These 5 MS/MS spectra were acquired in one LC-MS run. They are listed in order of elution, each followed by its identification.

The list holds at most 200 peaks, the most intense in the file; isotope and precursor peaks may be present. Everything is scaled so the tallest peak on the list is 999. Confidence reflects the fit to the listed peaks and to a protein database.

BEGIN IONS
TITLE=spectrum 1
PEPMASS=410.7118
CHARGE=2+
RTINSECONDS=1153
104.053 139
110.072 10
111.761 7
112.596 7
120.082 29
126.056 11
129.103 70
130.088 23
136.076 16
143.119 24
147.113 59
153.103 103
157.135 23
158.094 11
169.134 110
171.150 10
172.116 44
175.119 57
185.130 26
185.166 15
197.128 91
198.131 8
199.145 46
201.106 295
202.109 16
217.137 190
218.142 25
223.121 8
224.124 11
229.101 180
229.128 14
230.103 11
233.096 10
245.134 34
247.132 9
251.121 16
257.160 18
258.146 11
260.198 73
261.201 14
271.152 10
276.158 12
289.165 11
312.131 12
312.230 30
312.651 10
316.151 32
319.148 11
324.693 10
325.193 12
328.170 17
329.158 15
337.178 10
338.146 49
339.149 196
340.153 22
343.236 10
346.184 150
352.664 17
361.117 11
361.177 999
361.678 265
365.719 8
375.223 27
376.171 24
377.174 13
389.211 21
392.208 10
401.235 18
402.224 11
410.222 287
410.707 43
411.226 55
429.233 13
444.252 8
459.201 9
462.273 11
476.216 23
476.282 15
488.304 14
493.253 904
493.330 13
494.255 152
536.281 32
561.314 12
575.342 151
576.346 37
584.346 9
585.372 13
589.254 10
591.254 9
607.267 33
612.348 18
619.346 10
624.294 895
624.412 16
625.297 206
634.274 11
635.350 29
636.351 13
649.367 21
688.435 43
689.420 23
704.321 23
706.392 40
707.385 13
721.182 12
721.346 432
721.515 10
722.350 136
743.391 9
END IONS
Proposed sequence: VPMFGNR (99%)
PTMs: none; Chemical formula: C36H57N11O9S; Mass error: +3.5 ppm; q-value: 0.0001; Protein: 5-formaminoimidazole-4-carboxamide-1-(beta)-D-ribofuranosyl 5'-monophosphate synthetase (purP, Q6LXH8); Stretches of unproven order: none
Labelled peaks: y1 at 175.119; y2 at 289.165; y3 at 346.184; y4 at 493.253; y4++ at 247.132; y5 at 624.294; y5++ at 312.651; y6 at 721.346; y6++ at 361.177; b2 at 197.128; b3 at 328.170; y1-NH3 at 158.094; y2-H2O at 271.152; y3-NH3 at 329.158; y5-NH3 at 607.267; y6-NH3 at 704.321; y6-NH3++ at 352.664; a2 at 169.134; int(PM-CO) at 201.106; int(PM) at 229.101; int(PMF) at 376.171; immonium M at 104.053; immonium F at 120.082; b2 M+1 at 198.131; int(PM-CO) M+1 at 202.109; int(PM) M+1 at 230.103; y6++ M+1 at 361.678; int(PMF) M+1 at 377.174; y4 M+1 at 494.255; y5 M+1 at 625.297; y6 M+1 at 722.350

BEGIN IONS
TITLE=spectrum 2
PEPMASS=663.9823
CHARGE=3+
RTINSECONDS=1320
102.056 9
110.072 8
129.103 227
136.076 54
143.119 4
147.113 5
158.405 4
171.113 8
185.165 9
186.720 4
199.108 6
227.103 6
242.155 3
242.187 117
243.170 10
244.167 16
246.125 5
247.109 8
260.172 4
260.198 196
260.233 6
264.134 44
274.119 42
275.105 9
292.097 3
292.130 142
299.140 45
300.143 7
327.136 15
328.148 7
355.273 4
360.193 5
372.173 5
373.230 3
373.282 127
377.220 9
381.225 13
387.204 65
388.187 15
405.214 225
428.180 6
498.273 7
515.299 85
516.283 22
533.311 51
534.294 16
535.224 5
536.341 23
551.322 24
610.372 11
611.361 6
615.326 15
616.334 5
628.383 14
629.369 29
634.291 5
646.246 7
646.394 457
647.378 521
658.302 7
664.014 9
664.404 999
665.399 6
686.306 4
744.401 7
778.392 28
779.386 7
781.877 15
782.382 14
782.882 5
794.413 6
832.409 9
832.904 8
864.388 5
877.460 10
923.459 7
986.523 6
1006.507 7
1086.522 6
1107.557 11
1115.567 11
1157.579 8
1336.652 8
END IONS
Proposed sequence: YYTPETQTEVYAYHPK (90%)
PTMs: none; Chemical formula: C93H128N20O29; Mass error: +4.8 ppm; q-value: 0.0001; Protein: O-phosphoserine--tRNA(Cys) ligase (sepS, Q6LZE1); Stretches of unproven order: P4-E5, T6-Q7, A12-Y13
Labelled peaks: y1 at 147.113; y2 at 244.167; y3 at 381.225; y5 at 615.326; y6 at 778.392; y7 at 877.460; y8 at 1006.507; y9 at 1107.557; y11 at 1336.652; y13++ at 781.877; y14++ at 832.409; b2 at 327.136; b3 at 428.180; y1-H2O at 129.103; y4-NH3++ at 264.134; a2 at 299.140; parent-NH3+++ at 658.302; immonium E at 102.056; immonium H at 110.072; immonium Y at 136.076; a2 M+1 at 300.143; y5 M+1 at 616.334; y13++ M+1 at 782.382; y13++ M+2 at 782.882; y14++ M+1 at 832.904
Another precursor seems to contribute: AVAYETNASFVR (2+), giving b2 at 171.113; b4 at 405.214; y7 at 794.413; y8 at 923.459; y9 at 1086.522

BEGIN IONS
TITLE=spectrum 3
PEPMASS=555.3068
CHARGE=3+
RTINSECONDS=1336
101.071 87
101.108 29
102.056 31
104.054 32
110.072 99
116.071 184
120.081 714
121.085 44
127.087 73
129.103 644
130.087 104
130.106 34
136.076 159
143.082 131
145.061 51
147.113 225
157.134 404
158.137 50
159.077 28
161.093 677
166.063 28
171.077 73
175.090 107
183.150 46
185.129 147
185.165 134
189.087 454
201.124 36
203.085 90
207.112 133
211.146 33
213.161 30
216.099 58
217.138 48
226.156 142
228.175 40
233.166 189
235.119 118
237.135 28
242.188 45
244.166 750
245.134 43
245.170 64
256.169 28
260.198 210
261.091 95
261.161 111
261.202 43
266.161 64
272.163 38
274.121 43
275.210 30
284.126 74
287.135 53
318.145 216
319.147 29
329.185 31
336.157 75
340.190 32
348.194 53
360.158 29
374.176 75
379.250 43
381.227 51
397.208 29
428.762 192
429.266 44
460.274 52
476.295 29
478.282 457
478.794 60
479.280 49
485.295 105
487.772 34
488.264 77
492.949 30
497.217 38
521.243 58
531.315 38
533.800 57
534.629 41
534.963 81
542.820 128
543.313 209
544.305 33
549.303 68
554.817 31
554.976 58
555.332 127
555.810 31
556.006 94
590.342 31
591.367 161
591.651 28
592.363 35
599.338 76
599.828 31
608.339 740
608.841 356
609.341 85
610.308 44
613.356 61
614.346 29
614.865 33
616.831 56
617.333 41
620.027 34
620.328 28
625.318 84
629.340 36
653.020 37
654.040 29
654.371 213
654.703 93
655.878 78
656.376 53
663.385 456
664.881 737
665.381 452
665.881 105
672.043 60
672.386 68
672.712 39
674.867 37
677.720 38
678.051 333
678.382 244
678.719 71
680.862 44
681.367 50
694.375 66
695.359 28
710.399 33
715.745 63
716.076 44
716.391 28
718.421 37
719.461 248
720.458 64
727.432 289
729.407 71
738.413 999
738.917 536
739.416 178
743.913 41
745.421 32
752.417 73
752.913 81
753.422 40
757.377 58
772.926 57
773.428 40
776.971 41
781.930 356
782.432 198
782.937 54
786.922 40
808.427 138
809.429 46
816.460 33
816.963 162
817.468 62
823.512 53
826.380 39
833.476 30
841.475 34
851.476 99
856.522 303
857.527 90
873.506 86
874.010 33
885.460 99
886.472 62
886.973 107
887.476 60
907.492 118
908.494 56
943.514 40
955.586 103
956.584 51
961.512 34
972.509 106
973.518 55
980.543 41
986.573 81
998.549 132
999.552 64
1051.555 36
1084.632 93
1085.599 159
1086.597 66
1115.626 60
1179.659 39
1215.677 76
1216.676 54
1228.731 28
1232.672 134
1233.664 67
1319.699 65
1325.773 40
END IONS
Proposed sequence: TSFLMEVHKIPHPK (99%)
PTMs: none; Chemical formula: C77H122N20O19S; Mass error: +4.2 ppm; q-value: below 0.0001; Protein: Tetrahydromethanopterin:alpha-L-glutamate ligase (mptN, Q6LZC7); Stretches of unproven order: none
Labelled peaks: y1 at 147.113; y2 at 244.166; y3 at 381.227; y4 at 478.282; y5 at 591.367; y6 at 719.461; y7 at 856.522; y7++ at 428.762; y8 at 955.586; y9 at 1084.632; y9++ at 542.820; y10 at 1215.677; y10++ at 608.339; y11++ at 664.881; y12++ at 738.413; y13++ at 781.930; b2 at 189.087; b3 at 336.157; y1-H2O at 129.103; y1-NH3 at 130.087; y2-H2O at 226.156; y10-H2O++ at 599.338; y10-NH3++ at 599.828; y11-H2O++ at 655.878; y12-H2O++ at 729.407; y13-H2O++ at 772.926; b2-H2O at 171.077; b3-H2O at 318.145; a2 at 161.093; parent-H2O+++ at 549.303; int(IP-CO) at 183.150; int(IP) at 211.146; int(LM-CO) at 217.138; int(FL-CO) at 233.166; int(PH) at 235.119; int(VH) at 237.135; int(KI) at 242.188; int(LM) at 245.134; int(ME) at 261.091; int(FL) at 261.161; int(HK) at 266.161; int(SFL) at 348.194; int(MEV) at 360.158; int(LME) at 374.176; int(HKI) at 379.250; int(MEVH) at 497.217; int(FLME) at 521.243; immonium K at 101.108; immonium E at 102.056; immonium M at 104.054; immonium H at 110.072; immonium F at 120.081; immonium F M+1 at 121.085; y1-H2O M+1 at 130.106; y2 M+1 at 245.170; b3-H2O M+1 at 319.147; y7++ M+1 at 429.266; y10++ M+1 at 608.841; y10++ M+2 at 609.341; y11-H2O++ M+1 at 656.376; y11++ M+1 at 665.381; y11++ M+2 at 665.881; y6 M+1 at 720.458; y12++ M+1 at 738.917; y12++ M+2 at 739.416; y13-H2O++ M+1 at 773.428; y13++ M+1 at 782.432; y13++ M+2 at 782.937; y7 M+1 at 857.527; y8 M+1 at 956.584; y10 M+1 at 1216.676
Another precursor seems to contribute: AMVNYALEAK (2+), giving b2 at 203.085; y5 at 531.315; y6 at 694.375; y7 at 808.427; y8 at 907.492

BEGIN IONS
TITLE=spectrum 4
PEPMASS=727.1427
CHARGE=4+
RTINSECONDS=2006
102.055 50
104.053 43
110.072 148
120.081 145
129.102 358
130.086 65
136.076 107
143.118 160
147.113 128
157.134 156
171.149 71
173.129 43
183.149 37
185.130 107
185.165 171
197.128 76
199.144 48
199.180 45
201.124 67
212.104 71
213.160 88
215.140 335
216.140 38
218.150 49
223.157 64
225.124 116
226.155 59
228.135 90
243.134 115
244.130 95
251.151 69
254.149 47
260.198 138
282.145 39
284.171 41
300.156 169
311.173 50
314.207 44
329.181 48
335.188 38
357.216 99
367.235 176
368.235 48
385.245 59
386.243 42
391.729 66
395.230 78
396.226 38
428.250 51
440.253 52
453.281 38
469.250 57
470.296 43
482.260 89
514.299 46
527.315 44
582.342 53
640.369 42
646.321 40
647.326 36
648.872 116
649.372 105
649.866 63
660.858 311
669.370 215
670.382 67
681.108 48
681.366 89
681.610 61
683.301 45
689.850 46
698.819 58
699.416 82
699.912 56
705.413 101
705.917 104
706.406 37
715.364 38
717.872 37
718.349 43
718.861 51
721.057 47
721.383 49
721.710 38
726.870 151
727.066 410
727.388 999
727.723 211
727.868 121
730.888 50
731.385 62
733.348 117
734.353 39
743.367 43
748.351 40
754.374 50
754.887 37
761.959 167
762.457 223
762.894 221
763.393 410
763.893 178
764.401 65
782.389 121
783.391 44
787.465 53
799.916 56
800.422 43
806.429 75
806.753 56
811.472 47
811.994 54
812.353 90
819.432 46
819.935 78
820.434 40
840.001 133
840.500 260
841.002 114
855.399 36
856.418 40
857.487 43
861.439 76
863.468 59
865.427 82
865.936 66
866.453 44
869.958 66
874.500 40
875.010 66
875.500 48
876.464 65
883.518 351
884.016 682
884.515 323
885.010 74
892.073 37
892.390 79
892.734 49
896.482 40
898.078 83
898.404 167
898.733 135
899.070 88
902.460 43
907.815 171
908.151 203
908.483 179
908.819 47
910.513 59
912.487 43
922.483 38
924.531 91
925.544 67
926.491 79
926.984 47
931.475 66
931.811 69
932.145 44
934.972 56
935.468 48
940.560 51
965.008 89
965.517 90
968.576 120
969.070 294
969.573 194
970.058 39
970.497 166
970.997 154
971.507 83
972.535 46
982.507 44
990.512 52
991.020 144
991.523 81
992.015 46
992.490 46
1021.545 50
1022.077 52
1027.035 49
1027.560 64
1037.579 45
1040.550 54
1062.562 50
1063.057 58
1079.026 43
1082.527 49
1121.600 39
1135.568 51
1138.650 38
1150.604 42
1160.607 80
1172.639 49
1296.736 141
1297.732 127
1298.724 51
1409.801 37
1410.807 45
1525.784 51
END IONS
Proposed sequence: IAPNLKLDTPIMIGHMSYGALSLNAHK (90%)
PTMs: none; Chemical formula: C130H213N35O36S2; Mass error: +2.2 ppm; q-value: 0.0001; Protein: Archaeal glutamate synthase [NADPH] (gltB, Q6M137); Stretches of unproven order: P3-N4, L5-T9, P10-I11, G14-H15, S17-Y18, N24-A25
Labelled peaks: y1 at 147.113; y2 at 284.171; y4 at 469.250; y5 at 582.342; y6 at 669.370; y6++ at 335.188; y7++ at 391.729; y9 at 910.513; y11 at 1160.607; y12++ at 646.321; y14++ at 743.367; y15++ at 799.916; y16++ at 865.427; y18++ at 970.497; y25+++ at 907.815; y25++++ at 681.108; y26+++ at 931.475; b2 at 185.130; b4 at 396.226; b19++ at 1027.035; b20++ at 1062.562; y1-H2O at 129.102; y1-NH3 at 130.086; y16-H2O++ at 856.418; b7-NH3++ at 367.235; a2 at 157.134; immonium M at 104.053; immonium H at 110.072; immonium Y at 136.076; y15++ M+1 at 800.422; y16++ M+1 at 865.936; y25+++ M+1 at 908.151; y25+++ M+2 at 908.483; y25+++ M+3 at 908.819; y26+++ M+1 at 931.811; y26+++ M+2 at 932.145; y18++ M+1 at 970.997; y18++ M+2 at 971.507; b20++ M+1 at 1063.057

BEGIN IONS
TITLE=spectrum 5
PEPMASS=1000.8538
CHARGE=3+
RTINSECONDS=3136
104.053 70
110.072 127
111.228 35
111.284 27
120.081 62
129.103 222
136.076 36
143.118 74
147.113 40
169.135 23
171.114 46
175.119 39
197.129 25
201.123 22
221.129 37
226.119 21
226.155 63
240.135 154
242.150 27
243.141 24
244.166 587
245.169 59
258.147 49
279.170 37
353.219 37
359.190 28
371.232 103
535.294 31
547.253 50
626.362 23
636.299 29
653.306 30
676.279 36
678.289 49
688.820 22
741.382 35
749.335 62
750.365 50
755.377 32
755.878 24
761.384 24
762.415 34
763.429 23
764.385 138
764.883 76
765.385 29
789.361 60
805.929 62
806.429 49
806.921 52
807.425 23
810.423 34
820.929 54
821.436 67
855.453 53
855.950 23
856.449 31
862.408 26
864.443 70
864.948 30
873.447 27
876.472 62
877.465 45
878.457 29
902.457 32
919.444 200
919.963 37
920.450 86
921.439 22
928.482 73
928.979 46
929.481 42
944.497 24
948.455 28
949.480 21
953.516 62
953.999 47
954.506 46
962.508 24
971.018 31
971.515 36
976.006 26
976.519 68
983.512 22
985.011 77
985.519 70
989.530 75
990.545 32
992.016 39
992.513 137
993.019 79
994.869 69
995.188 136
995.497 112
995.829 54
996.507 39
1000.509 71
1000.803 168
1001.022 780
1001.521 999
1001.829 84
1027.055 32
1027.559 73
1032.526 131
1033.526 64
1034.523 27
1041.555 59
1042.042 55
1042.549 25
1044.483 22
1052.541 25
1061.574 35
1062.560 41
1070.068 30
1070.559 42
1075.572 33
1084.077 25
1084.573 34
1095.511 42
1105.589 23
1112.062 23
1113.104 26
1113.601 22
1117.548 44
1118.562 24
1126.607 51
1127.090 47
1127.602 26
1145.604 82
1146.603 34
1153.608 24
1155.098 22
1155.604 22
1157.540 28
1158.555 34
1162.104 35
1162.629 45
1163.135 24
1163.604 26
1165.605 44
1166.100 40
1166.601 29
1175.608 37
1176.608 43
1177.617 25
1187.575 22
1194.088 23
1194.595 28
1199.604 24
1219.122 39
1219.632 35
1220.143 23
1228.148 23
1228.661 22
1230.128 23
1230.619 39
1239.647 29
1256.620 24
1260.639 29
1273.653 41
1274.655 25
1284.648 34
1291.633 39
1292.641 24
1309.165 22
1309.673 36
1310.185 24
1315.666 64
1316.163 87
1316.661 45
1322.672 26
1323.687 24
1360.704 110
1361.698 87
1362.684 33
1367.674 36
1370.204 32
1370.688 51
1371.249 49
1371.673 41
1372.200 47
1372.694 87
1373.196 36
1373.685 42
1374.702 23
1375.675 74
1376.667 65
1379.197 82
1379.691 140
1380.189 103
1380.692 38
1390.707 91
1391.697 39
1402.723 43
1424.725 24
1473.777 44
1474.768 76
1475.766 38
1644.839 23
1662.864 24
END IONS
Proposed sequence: EKLGNEYNFPVVHLSQLLGLAMGMDPK (99%)
PTMs: none; Chemical formula: C135H214N34O39S2; Mass error: +4.9 ppm; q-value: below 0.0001; Protein: H(2)/formate:CoB-CoM heterodisulfide,ferredoxin reductase subunit B2 (hdrB2, Q6LYD8); Stretches of unproven order: E1-K2, G4-N5, P10-V11, G23-M24
Labelled peaks: y1 at 147.113; y2 at 244.166; y3 at 359.190; y5 at 547.253; y6 at 678.289; y7 at 749.335; y8 at 862.408; y9 at 919.444; y10 at 1032.526; y11 at 1145.604; y12 at 1273.653; y13 at 1360.704; y14 at 1473.777; y15++ at 805.929; y16++ at 855.453; y18++ at 953.516; y19++ at 1027.055; y20++ at 1084.077; y21++ at 1165.605; y22++ at 1230.128; y24++ at 1315.666; y25++ at 1372.200; b2 at 258.147; b3 at 371.232; b8 at 948.455; b9 at 1095.511; b11 at 1291.633; b12 at 1390.707; b13++ at 764.385; b14++ at 820.929; b15++ at 864.443; b16++ at 928.482; b17++ at 985.011; b18++ at 1041.555; b19++ at 1070.068; b20++ at 1126.607; b21++ at 1162.104; b25++ at 1379.197; y1-H2O at 129.103; y2-H2O at 226.155; y12-NH3 at 1256.620; y18-H2O++ at 944.497; y20-NH3++ at 1075.572; b2-H2O at 240.135; b3-H2O at 353.219; b12-H2O at 1372.694; b13-H2O++ at 755.377; b16-NH3++ at 919.963; b17-H2O++ at 976.006; b17-NH3++ at 976.519; b19-NH3++ at 1061.574; b21-NH3++ at 1153.608; b22-NH3++ at 1219.122; b25-H2O++ at 1370.204; b25-NH3++ at 1370.688; a8 at 920.450; parent-NH3+++ at 995.188; int(LG-CO) at 143.118; int(PV-CO) at 169.135; int(LG) at 171.114; int(PV) at 197.129; int(LS) at 201.123; int(QL) at 242.150; immonium M at 104.053; immonium H at 110.072; immonium F at 120.081; immonium Y at 136.076; y2 M+1 at 245.169; b13-H2O++ M+1 at 755.878; b13++ M+1 at 764.883; b13++ M+2 at 765.385; y15++ M+1 at 806.429; b14++ M+1 at 821.436; y16++ M+1 at 855.950; y16++ M+2 at 856.449; b15++ M+1 at 864.948; b16++ M+1 at 928.979; b16++ M+2 at 929.481; b17++ M+1 at 985.519; y19++ M+1 at 1027.559; y10 M+1 at 1033.526; y10 M+2 at 1034.523; y20++ M+1 at 1084.573; y11 M+1 at 1146.603; y21++ M+1 at 1166.100; y21++ M+2 at 1166.601; b22-NH3++ M+1 at 1219.632; b22-NH3++ M+2 at 1220.143; y12 M+1 at 1274.655; b11 M+1 at 1292.641; y24++ M+1 at 1316.163; y24++ M+2 at 1316.661; y13 M+1 at 1361.698; b25++ M+1 at 1379.691; b25++ M+2 at 1380.189; b25++ M+3 at 1380.692; y14 M+1 at 1474.768; y14 M+2 at 1475.766

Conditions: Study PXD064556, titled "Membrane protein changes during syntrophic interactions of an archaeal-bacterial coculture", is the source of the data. Organisms in this study: Nitratidesulfovibrio vulgaris str. Hildenborough and Methanococcus maripaludis S2. Sample details: treatment: monoculture; material: whole cells; medium: CCMA medium, anaerobic, 37 °C; time: stationary phase. The proteins underwent trypsin digestion. Acquisition: HCD on Orbitrap Exploris 480.